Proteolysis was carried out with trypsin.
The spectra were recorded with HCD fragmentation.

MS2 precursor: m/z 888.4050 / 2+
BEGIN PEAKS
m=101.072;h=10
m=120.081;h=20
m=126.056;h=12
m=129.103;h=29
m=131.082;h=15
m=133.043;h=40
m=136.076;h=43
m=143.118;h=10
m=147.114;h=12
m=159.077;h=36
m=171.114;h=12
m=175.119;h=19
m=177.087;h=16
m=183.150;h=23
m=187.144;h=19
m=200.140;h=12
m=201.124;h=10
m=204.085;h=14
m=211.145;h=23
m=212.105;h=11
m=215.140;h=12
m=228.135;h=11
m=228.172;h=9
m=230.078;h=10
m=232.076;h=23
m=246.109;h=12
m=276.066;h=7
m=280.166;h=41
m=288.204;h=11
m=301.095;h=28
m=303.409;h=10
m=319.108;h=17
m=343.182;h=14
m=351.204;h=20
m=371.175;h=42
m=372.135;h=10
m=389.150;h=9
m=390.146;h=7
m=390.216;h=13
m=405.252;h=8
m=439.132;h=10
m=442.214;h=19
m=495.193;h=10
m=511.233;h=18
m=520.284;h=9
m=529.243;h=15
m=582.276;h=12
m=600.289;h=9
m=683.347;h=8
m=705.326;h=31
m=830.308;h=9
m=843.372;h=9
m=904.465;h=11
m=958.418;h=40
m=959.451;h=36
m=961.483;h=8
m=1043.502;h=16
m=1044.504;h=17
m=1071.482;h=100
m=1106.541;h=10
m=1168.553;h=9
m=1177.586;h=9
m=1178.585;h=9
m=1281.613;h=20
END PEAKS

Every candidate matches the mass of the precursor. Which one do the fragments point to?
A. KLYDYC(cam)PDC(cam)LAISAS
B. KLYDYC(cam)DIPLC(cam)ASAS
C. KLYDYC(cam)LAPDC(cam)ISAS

B: KLYDYC(cam)DIPLC(cam)ASAS. The number of matched b and y ions is 5 for A, 10 for B and 5 for C.

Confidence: 99%
Marked peaks: 133.04 imm(C(cam)), 136.08 imm(Y), 159.08 y2-H2O, 177.09 y2, 246.11 y3-H2O, 319.11 internal-C(cam)AS, 371.18 internal-PLC(cam), 389.15 internal-C(cam)DI, 390.15 internal-C(cam)ASA, 405.25 b3, 439.13 internal-DYC(cam), 442.21 internal-PLC(cam)A, 495.19 y5, 520.28 b4, 529.24 internal-PLC(cam)AS, 683.35 b5, 705.33 y7, 843.37 b6, 958.42 b7, 1071.48 b8, 1168.55 b9, 1281.61 b10